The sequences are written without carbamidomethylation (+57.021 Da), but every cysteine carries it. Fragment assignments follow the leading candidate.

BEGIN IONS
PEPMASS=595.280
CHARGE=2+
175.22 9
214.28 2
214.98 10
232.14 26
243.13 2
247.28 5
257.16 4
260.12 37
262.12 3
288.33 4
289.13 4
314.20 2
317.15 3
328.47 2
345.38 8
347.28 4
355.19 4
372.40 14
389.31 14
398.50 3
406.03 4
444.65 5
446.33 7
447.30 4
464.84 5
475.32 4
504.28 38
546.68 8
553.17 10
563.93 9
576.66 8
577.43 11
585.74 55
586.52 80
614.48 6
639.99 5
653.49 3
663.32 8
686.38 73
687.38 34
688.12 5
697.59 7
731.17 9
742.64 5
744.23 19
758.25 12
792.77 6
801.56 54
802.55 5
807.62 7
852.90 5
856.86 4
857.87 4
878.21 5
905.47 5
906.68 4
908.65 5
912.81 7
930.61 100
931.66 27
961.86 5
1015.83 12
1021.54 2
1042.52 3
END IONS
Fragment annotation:
ion	m/z
y8+	930.61
parent-H2O++	586.52
y6+	686.38
y7+	801.56
b4+	504.28
b2+	260.12
y6+ 13C	687.38
y8+ 13C	931.66
a2+	232.14
b3+	389.31
y1+	175.22
y3+	345.38
y4+	446.33
y7+ 13C	802.55
y2+	288.33
Ranking:
1. CVEDPE[+14.0157]TGLR 90%
Molecular formula: C48H80N14O19S | Share of listed intensity explained: 61% | Backbone bonds with an ion: 7 of 9 | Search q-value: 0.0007 | Taxon: Homo sapiens | Stretches of unproven order: C1-V2, P5-E6

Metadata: Organism of origin: Homo sapiens. Sample conditions: strain: MCF-7; material: cells; extract: immunoprecipitate, in-gel trypsin digest. Proteins were cut into peptides with trypsin. Fragment tolerance: 0.5 m/z.